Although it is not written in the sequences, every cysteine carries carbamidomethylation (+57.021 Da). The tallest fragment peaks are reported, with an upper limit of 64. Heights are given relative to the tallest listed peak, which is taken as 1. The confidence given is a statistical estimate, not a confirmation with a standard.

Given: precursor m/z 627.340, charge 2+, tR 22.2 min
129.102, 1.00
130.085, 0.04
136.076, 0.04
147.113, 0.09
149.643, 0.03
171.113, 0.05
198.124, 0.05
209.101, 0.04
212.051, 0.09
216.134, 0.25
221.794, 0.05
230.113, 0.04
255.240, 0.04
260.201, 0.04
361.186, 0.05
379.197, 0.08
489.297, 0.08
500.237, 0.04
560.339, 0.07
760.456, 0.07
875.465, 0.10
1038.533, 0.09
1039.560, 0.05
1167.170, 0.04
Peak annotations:
- y1 +K, 147.113
- y4 +TQI, 489.297
- y5 +A, 560.339
- y7 +SL, 760.456
- b2 +SK, 216.134
- b3 +Y, 379.197
- y1-H2O, 129.102
- y1-NH3, 130.085
- b2-H2O, 198.124
- b3-H2O, 361.186
- imm(Y), 136.076
Assignment: SKYDSLATQIK
Chance of being right: 99%
Mods: none; Molecular formula: C55H92N14O19; Calculated mass: 1252.6663 Da; Bonds covered: 6 of 10; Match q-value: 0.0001; Protein match: Mid-cell-anchored protein Z (mapZ, Q8DR55); Residues: 251-261; Species: Streptococcus pneumoniae; Residues whose order the peaks leave open: S1-K2, S5-L6, T8-I10

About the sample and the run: The study covers Streptococcus pneumoniae TIGR4 and Streptococcus pneumoniae D39. The sample: strain: TIGR4; genotype: wild type; material: cell lysate; extract: size-exclusion fractions 4-5, >10 kDa, SDS-PAGE band. Protein cleavage by trypsin. Mass spectrometer used: Q Exactive HF.